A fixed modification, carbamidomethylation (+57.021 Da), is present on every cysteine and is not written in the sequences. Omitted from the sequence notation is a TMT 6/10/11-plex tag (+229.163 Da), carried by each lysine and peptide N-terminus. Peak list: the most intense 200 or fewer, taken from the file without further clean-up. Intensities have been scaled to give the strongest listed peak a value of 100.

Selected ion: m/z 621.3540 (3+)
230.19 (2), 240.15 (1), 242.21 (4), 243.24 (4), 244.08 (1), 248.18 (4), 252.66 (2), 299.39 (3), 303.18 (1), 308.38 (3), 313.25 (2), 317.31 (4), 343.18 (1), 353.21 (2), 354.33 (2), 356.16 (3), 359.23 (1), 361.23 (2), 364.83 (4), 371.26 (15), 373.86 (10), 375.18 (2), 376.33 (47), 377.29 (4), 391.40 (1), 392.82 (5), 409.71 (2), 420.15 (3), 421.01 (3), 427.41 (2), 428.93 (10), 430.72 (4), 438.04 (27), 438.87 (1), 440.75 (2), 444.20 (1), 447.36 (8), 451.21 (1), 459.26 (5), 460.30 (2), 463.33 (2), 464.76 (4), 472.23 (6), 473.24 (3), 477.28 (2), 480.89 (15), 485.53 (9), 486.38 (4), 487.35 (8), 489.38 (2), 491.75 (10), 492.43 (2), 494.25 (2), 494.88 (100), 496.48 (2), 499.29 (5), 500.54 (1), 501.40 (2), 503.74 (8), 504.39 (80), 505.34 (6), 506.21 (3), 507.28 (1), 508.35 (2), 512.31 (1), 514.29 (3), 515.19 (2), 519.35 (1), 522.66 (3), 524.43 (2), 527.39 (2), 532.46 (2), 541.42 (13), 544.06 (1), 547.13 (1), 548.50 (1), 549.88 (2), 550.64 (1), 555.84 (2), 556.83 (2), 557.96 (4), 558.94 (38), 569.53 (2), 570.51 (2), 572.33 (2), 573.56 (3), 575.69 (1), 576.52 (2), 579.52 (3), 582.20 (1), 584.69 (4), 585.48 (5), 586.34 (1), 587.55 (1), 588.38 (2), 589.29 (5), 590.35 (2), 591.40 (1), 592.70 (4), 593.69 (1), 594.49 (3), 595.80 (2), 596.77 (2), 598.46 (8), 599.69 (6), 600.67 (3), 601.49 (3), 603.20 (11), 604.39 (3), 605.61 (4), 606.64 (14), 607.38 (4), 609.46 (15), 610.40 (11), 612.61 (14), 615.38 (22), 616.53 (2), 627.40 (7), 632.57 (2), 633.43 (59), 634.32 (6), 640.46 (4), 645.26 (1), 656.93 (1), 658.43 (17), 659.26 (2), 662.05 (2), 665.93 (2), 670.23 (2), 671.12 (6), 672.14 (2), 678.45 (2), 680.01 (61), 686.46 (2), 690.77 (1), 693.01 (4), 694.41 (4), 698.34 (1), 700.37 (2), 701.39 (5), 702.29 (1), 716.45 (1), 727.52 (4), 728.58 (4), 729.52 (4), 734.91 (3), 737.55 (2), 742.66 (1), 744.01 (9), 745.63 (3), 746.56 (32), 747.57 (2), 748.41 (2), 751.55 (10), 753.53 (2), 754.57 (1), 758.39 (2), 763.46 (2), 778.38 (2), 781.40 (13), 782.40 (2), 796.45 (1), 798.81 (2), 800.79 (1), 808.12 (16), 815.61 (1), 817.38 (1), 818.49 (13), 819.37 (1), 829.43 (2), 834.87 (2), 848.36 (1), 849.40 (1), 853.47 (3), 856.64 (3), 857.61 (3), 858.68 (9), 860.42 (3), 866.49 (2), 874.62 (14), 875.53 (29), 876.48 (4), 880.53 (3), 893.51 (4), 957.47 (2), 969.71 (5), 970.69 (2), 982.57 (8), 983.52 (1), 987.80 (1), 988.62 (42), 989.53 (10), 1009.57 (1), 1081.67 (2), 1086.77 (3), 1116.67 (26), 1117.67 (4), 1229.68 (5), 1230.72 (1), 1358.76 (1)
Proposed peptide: LESVCGIQLEQK (prob. 99%)
PTMs: only the fixed ones; Chemical formula: C75[13C]8H142N18[15N]2O25S; Monoisotopic mass: 1861.0385 Da; Share of listed intensity explained: 49%; Bonds covered: 8 of 11; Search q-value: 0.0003; Neutral mass: 1861.040 Da
Ion assignments: 373.86 y4++, 376.33 y1, 377.29 y1 isotope, 438.04 y5++ or b6++, 485.53 y6-H2O++, 487.35 y2-NH3, 504.39 y2, 505.34 y2 isotope, 541.42 b3-H2O, 558.94 b8++, 603.20 y8++, 606.64 b9-H2O++, 633.43 y3, 634.32 y3 isotope, 640.46 b4-H2O, 658.43 b4, 659.26 b4 isotope, 680.01 b10++, 744.01 b11++, 746.56 y4, 747.57 y4 isotope, 751.55 y11-H2O++, 818.49 b5, 819.37 b5 isotope, 874.62 y5, 875.53 b6, 876.48 b6 isotope, 988.62 b7, 989.53 b7 isotope, 1116.67 b8, 1117.67 b8 isotope, 1229.68 b9, 1230.72 b9 isotope

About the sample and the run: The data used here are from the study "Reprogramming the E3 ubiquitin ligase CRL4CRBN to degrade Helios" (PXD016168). The sample comes from Homo sapiens. Sample details: run type: fraction series; strain: Jurkat; material: cells; health: T-cell acute lymphoblastic leukemia cell line; time: 4 hours; tmt channels: vehicle (DMSO) x3, ALV1 1 µM, ALV2 1 µM; fraction: 13. Proteolytic enzyme: trypsin. Instrument and fragmentation method: Orbitrap Fusion Lumos, CID. Expect fragment mass errors of up to 0.5 m/z.